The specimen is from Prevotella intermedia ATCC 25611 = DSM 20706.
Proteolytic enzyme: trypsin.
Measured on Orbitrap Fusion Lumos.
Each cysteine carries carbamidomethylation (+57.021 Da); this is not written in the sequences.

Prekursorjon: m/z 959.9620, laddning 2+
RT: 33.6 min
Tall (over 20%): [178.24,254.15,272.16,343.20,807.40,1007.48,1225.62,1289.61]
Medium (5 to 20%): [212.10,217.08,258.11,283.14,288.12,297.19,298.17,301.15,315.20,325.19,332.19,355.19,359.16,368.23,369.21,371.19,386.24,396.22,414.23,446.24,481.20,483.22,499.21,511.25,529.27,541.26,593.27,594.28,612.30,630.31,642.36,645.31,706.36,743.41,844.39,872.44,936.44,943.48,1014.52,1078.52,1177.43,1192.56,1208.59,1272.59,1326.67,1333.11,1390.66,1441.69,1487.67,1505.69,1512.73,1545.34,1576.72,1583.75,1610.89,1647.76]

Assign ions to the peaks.
m/z 332.19: y3
m/z 446.24: y4
m/z 593.27: y5
m/z 706.36: y6
m/z 807.40: y7
m/z 936.44: y8
m/z 1007.48: y9
m/z 1078.52: y10
m/z 1192.56: y11
m/z 1289.61: y12
m/z 645.31: y12^2
m/z 1390.66: y13
m/z 1505.69: y14
m/z 1576.72: y15
m/z 1647.76: y16
m/z 272.16: b3
m/z 343.20: b4
m/z 414.23: b5
m/z 630.31: b7
m/z 529.27: y5-CH4SO
m/z 642.36: y6-CH4SO
m/z 743.41: y7-CH4SO
m/z 872.44: y8-CH4SO
m/z 943.48: y9-CH4SO
m/z 1014.52: y10-CH4SO
m/z 1225.62: y12-CH4SO
m/z 1272.59: y12-NH3
m/z 1326.67: y13-CH4SO
m/z 1441.69: y14-CH4SO
m/z 1487.67: y14-H2O
m/z 1512.73: y15-CH4SO
m/z 254.15: b3-H2O
m/z 325.19: b4-H2O
m/z 396.22: b5-H2O
m/z 511.25: b6-H2O
m/z 612.30: b7-H2O
m/z 315.20: a4
m/z 386.24: a5
m/z 212.10: int. PN
m/z 217.08: int. DT
m/z 258.11: int. AAD
m/z 283.14: int. PNA
m/z 288.12: int. ADT
m/z 359.16: int. AADT
m/z 371.19: int. IAAD
m/z 483.22: int. PNAAE

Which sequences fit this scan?
GTIAADTPNAAETLM(+15.99)NNAK
Confidence: 99%

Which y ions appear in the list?
y3, y4, y5, y6, y7, y8, y9, y10, y11, y12, y13, y14, y15 and y16.

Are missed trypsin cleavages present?
Missed cleavages: none.

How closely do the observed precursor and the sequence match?
The computed m/z is 959.9624; the error is therefore -0.4 ppm.

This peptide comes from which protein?
Aminodeoxychorismate synthase component I (CTM53_08710, A0AAJ3RTT1), residues 155 to 173 (not unique: other genes encoding it, 11).